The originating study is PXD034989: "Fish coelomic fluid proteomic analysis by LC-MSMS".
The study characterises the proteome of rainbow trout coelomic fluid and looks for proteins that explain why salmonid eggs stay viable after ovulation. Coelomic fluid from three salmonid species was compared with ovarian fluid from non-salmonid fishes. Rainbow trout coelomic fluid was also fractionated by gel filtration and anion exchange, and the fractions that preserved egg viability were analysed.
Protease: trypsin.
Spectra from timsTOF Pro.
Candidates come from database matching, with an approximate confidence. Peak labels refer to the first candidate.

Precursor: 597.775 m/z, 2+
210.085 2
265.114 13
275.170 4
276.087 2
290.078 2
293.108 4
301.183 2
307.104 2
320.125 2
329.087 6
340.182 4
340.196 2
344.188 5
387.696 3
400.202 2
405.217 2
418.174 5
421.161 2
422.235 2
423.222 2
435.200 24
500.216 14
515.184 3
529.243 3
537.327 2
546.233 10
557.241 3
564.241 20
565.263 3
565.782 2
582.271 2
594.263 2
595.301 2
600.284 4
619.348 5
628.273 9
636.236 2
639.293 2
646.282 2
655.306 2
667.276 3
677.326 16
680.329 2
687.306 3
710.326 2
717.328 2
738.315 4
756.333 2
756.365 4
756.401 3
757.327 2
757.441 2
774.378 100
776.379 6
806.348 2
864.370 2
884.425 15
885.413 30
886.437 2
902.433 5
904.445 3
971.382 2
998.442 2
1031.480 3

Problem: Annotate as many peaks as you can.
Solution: y(3) +GAK (275.170), y(4) +C[Carbamidomethyl] (435.200), y(5) +E (564.241), y(6) +L (677.326), y(7) +P (774.378), y(7) 2+ (387.696), y(8) +Q (902.433), y(9) +E (1031.480), b(2) +YE (293.108), y(4)-NH3 (418.174), y(5)-H2O (546.233), y(7)-H2O (756.365), y(8)-H2O (884.425), y(8)-NH3 (885.413), b(4)-H2O (500.216), a(2) (265.114), int(EC[Carbamidomethyl]) (290.078), int(PLE) (340.182), int(PLEC[Carbamidomethyl]GA) (628.273)

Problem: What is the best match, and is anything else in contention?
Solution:
  YEQPLEC[Carbamidomethyl]GAK (confidence 99%)

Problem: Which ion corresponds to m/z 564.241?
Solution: Identity of m/z 564.241: y(5) - the last 5 residues (ECGAK), charge 1+.

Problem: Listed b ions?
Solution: b2.

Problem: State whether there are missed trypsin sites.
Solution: No missed sites.

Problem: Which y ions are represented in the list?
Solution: y3, y4, y5, y6, y7, y8 and y9.